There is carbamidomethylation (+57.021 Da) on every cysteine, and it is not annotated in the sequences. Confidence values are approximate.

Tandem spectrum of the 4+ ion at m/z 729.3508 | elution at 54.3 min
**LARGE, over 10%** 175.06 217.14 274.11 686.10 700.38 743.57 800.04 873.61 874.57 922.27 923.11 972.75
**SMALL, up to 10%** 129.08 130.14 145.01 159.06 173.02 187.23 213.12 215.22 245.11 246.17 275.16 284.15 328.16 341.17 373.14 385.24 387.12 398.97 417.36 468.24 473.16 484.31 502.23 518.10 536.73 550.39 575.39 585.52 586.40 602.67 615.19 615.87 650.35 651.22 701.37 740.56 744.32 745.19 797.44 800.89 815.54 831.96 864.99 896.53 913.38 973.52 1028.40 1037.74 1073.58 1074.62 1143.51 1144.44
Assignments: [(175.06, "y1"), (700.38, "y7"), (550.39, "y10(2+)"), (650.35, "y12(2+)"), (686.10, "y13(2+)"), (743.57, "y14(2+)"), (800.04, "y15(2+)"), (873.61, "y16(2+)"), (922.27, "y17(2+)"), (615.19, "y17(3+)"), (145.01, "b2"), (274.11, "b3"), (387.12, "b4"), (797.44, "y8-18"), (972.75, "y18(2+) or b19(2+)"), (701.37, "y7 isotope")]
Peptide matches: {"SGEIDADGPETPFIDAEAQRDPTAAGKR": "high, 99%"}
Protein: Aminopeptidase N (MSMEI_4573, I7FI17); Position in protein: 704-731; Measured neutral mass: 2913.374 Da; Order taken from the database: S1-G2, D5-T11, E17-A18, Q19-D21, P22-K27

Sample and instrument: Material from Mycolicibacterium smegmatis was analysed. Proteins were cut into peptides with trypsin. Acquisition was done on Orbitrap Fusion. Fragment m/z values are accurate only to about 0.5.